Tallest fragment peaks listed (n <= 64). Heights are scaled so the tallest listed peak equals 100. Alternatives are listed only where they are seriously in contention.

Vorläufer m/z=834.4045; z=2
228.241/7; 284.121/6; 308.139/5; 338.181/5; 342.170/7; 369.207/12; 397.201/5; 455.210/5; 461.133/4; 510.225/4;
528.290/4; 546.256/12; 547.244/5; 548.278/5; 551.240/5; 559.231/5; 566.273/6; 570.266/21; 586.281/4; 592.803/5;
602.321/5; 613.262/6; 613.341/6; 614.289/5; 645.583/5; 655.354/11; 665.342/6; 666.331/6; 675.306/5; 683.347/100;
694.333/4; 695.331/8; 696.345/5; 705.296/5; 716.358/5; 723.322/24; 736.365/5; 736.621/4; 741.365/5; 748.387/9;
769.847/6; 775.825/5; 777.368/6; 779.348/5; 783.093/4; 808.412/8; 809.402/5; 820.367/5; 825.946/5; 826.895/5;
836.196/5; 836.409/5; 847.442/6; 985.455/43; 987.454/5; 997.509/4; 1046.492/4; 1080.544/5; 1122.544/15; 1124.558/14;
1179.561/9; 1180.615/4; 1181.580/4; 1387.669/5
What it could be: {"HTVTMIPGDGIGPELM": "85%"}
Modified residues: none | Formula: C72H118N18O23S2 | Monoisotopic mass: 1666.8059 Da | Bonds covered: 6 of 15 | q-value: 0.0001 | Measured neutral mass: 1666.794 Da
Fragment annotation:
228.241/7 none; 284.121/6 int GPE; 308.139/5 none; 338.181/5 b3; 342.170/7 none; 369.207/12 none; 397.201/5 int IGPE; 455.210/5 none; 461.133/4 none; 510.225/4 none;
528.290/4 none; 546.256/12 y5; 547.244/5 none; 548.278/5 none; 551.240/5 none; 559.231/5 none; 566.273/6 none; 570.266/21 b5; 586.281/4 none; 592.803/5 none;
602.321/5 none; 613.262/6 none; 613.341/6 none; 614.289/5 none; 645.583/5 none; 655.354/11 a6; 665.342/6 b6-H2O; 666.331/6 none; 675.306/5 none; 683.347/100 b6;
694.333/4 b14-H2O++; 695.331/8 none; 696.345/5 none; 705.296/5 none; 716.358/5 y7; 723.322/24 none; 736.365/5 none; 736.621/4 none; 741.365/5 none; 748.387/9 none;
769.847/6 none; 775.825/5 none; 777.368/6 none; 779.348/5 none; 783.093/4 none; 808.412/8 none; 809.402/5 none; 820.367/5 none; 825.946/5 none; 826.895/5 none;
836.196/5 none; 836.409/5 none; 847.442/6 none; 985.455/43 y10; 987.454/5 none; 997.509/4 none; 1046.492/4 none; 1080.544/5 y11-H2O; 1122.544/15 b11; 1124.558/14 none;
1179.561/9 b12; 1180.615/4 none; 1181.580/4 none; 1387.669/5 b14-H2O

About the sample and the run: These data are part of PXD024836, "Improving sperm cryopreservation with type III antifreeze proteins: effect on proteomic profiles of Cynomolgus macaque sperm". The sample: organism: Macaca fascicularis; material: sperm. Proteins were proteolysed with trypsin. Instrument for these spectra: timsTOF Pro.